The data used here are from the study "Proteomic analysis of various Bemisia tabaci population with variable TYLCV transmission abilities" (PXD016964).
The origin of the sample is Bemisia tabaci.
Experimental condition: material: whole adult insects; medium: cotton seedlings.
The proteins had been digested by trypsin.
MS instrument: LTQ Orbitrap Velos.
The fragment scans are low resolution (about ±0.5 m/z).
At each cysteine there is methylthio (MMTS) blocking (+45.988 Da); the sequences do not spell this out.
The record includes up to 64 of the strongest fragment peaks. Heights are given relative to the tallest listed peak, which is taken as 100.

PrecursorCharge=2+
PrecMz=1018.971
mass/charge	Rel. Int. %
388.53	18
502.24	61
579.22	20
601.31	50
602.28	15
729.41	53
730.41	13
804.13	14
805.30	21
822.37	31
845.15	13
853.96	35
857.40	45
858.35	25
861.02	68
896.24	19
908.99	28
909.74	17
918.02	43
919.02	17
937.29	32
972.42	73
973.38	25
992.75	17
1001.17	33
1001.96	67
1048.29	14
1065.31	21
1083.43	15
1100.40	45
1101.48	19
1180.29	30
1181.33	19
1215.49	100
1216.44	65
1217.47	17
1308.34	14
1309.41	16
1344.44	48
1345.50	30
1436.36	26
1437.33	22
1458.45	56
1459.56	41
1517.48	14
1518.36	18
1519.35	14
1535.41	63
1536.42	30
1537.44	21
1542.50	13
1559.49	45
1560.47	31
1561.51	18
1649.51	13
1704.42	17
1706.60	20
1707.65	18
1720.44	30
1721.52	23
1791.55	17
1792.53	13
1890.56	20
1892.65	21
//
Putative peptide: MAQFTNEDQDQQVNAAVK (0.99)
PTMs: none; Chemical formula: C84H133N25O32S; Explained intensity: 76%; Bond coverage: 16 of 17; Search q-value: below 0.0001; Order not fixed by the main ion series: M1-A2
Fragment annotation:
1215.49  y11
972.42  y9
1216.44  y11 isotope
1535.41  b13
502.24  y5
1458.45  y13
729.41  y7
601.31  y6
1344.44  y12
1559.49  y14
857.40  y8
1100.40  y10
918.02  y16 2+
1459.56  y13 isotope
853.96  y15 2+
937.29  b8
1560.47  y14 isotope
822.37  b7
1536.42  b13 isotope
1345.50  y12 isotope
1720.44  b15
1180.29  b10
1436.36  b12
973.38  y9 isotope
858.35  y8 isotope
1721.52  b15 isotope
1437.33  b12 isotope
1065.31  b9
805.30  b7-NH3
1706.60  y15
579.22  b5
1890.56  b17
1181.33  b10 isotope
1101.48  y10 isotope
1707.65  y15 isotope
1791.55  b16
1083.43  y10-NH3
602.28  y6 isotope
804.13  b7-H2O
1308.34  b11
1048.29  b9-NH3
1517.48  b13-H2O
1792.53  b16 isotope
730.41  y7 isotope
1649.51  b14